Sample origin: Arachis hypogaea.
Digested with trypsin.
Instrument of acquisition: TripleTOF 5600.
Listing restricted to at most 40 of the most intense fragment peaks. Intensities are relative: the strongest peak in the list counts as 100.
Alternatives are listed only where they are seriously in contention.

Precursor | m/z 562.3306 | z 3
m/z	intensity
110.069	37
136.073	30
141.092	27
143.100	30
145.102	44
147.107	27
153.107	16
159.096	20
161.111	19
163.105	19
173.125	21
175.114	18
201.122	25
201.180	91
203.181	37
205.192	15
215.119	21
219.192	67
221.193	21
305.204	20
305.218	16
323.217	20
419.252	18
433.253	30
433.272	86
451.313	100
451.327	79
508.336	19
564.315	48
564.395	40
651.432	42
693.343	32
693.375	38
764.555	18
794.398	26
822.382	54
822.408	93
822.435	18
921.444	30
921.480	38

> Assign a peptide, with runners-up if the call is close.
[iTRAQ8plex]-QMEEVLSIK[iTRAQ8plex]
Assignment confidence: confident

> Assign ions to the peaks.
451.313,y1
822.408,b4
433.272,b1
564.315,b2
651.432,y3
564.395,y2
921.480,b5
693.343,b3
794.398,a4

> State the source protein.
Iron-sulfur cluster assembly protein (Ahy_B10g105295, A0A444X7M8), residues 111 to 119 (shared; other genes: 2).

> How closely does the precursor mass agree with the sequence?
theoretical_mz=562.3303; error=+0.5 ppm.

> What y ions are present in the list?
y1, y2 and y3.